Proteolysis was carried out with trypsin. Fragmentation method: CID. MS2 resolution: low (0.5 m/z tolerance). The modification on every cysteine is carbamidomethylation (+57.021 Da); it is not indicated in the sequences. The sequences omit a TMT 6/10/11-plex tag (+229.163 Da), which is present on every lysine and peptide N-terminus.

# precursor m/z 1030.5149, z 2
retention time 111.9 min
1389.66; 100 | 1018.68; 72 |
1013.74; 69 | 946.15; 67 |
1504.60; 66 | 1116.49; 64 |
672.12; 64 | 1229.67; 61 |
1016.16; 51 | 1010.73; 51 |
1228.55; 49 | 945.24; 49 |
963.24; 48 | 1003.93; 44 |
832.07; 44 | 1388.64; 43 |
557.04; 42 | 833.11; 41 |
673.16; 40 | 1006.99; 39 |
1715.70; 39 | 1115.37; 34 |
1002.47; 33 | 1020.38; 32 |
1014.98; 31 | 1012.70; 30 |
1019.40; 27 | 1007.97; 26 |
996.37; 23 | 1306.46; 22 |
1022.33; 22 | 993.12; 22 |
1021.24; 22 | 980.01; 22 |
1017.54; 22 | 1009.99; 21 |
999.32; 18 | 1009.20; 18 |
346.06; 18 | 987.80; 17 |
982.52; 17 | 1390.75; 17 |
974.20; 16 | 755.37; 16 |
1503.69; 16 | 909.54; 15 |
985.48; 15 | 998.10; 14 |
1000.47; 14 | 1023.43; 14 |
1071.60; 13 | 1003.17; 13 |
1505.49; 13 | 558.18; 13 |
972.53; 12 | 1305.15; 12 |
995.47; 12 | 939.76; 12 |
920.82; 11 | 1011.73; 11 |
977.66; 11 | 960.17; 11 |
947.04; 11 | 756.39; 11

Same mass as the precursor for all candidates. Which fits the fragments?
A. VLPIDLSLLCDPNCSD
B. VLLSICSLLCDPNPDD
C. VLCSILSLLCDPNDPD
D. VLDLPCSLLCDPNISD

Option B, VLLSICSLLCDPNPDD. Matching b and y ions: 1 for A, 13 for B, 10 for C and 4 for D.

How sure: near certain
Peak identities:
- y6, 672.12
- b9, 1228.55
- y8, 945.24
- y7, 832.07
- b10, 1388.64
- y5, 557.04
- b7, 1002.47
- parent-NH3^2+, 1022.33
- y3, 346.06
- b5, 755.37
- b11, 1503.69
- y13, 1505.49
- y5 M+1, 558.18